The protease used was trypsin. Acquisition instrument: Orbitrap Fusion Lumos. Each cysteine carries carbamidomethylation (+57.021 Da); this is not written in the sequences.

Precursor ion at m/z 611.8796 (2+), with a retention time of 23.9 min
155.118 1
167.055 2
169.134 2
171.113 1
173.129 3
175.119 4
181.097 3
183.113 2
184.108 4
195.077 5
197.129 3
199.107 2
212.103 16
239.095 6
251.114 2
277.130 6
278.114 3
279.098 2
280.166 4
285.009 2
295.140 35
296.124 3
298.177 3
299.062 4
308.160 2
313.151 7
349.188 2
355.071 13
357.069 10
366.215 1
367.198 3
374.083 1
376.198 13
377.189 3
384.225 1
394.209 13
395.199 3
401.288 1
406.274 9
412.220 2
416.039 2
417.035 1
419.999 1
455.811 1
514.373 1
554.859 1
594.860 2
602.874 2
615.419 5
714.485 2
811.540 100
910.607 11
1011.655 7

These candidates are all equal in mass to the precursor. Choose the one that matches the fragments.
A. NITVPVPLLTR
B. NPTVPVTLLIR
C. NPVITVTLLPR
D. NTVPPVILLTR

Answer: B, NPTVPVTLLIR.

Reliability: firm, 99%
Annotation:
mz,ion
175.119,y1
401.288,y3
514.373,y4
615.419,y5
714.485,y6
811.540,y7
406.274,y7^2
910.607,y8
455.811,y8^2
1011.655,y9
554.859,y10^2
212.103,b2
313.151,b3
412.220,b4
195.077,b2-17
295.140,b3-18
296.124,b3-17
394.209,b4-18
184.108,a2
384.225,a4
602.874,precursor-18^2
169.134,internal-VP-28
171.113,internal-PT-28
181.097,internal-PT-18
197.129,internal-VP
199.107,internal-PT
280.166,internal-PTV-18
298.177,internal-PTV